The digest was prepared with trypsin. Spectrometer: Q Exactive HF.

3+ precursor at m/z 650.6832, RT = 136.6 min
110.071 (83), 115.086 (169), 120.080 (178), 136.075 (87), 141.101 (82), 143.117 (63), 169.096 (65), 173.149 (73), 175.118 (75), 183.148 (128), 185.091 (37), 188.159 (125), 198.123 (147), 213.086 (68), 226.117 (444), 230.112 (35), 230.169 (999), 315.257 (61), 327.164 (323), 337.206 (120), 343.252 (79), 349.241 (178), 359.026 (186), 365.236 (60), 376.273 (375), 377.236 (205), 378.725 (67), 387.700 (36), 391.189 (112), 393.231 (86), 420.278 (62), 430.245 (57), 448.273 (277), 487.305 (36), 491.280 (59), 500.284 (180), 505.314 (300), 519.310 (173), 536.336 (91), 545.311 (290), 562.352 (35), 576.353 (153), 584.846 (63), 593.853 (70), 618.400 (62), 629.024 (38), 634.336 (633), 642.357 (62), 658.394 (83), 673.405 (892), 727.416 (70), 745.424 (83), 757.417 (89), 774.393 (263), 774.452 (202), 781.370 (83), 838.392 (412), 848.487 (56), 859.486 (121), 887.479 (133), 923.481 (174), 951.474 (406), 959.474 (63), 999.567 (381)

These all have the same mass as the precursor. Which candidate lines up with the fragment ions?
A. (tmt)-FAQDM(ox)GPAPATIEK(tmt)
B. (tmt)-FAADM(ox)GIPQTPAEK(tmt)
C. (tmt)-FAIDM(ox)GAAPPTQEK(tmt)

Option B. How many b and y ions does each candidate match? 6 for A, 15 for B and 7 for C.

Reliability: 99%
Peak identities: 120.080 immonium F; 141.101 int. PA-CO; 169.096 int. PA; 198.123 int. PQ-CO; 226.117 int. PQ; 230.112 int. QT; 230.169 cleaved tag; 327.164 int. PQT; 337.206 y4^2; 349.241 a1; 376.273 y1; 377.236 b1; 378.725 y5-H2O^2; 420.278 a2; 448.273 b2; 487.305 y2-H2O; 491.280 y7-H2O^2; 500.284 y7^2; 505.314 y2; 519.310 b3; 576.353 y3; 634.336 b4; 673.405 y4; 774.393 b6-CH4SO; 774.452 y5; 781.370 b5; 838.392 b6; 887.479 b7-CH4SO; 923.481 a7; 951.474 b7; 999.567 y7